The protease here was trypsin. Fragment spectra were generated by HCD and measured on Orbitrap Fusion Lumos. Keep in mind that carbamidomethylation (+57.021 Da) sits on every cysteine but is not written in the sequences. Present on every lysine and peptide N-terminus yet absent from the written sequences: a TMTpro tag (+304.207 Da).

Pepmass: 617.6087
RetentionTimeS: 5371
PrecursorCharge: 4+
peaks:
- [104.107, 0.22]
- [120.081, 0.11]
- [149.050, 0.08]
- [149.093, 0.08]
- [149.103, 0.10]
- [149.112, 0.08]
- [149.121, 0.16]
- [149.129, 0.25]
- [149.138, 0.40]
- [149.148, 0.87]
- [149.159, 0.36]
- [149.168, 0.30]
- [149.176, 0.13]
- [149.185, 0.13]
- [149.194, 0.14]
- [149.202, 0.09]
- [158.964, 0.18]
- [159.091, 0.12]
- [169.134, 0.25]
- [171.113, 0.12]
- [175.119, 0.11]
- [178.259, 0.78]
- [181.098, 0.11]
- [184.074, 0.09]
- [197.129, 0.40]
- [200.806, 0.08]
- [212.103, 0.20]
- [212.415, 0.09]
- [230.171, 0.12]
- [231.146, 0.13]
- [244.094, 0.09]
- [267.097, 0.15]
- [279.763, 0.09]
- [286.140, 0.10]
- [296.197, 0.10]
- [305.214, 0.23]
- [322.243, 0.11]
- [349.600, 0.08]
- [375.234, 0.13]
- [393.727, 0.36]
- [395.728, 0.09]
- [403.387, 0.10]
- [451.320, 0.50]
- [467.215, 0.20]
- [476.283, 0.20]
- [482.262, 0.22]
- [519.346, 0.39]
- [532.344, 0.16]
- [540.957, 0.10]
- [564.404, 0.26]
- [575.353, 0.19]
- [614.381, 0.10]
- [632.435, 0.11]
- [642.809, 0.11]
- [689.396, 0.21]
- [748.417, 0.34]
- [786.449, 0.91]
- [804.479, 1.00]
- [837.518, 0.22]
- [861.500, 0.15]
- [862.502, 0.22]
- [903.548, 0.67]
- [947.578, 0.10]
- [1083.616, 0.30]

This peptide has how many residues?
Its length is 21 residues.

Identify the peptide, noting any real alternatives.
TLLGDVPVVADPTVPNVTVTR, probability 99%

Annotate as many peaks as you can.
175.119 → y1
286.140 → int(LGD)
296.197 → int(VPV)
305.214 → intact tag
375.234 → y3
393.727 → y7++
476.283 → y4
482.262 → int(PVVAD)
519.346 → b2
575.353 → y5
632.435 → b3
689.396 → y6
786.449 → y7
804.479 → b5
903.548 → b6
1083.616 → y10

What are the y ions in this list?
y1, y3, y4, y5, y6, y7 and y10.

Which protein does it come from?
Rho GDP-dissociation inhibitor 2 (Arhgdib, Q61599), residues 50 to 70.

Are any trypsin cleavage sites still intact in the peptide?
Count: 0.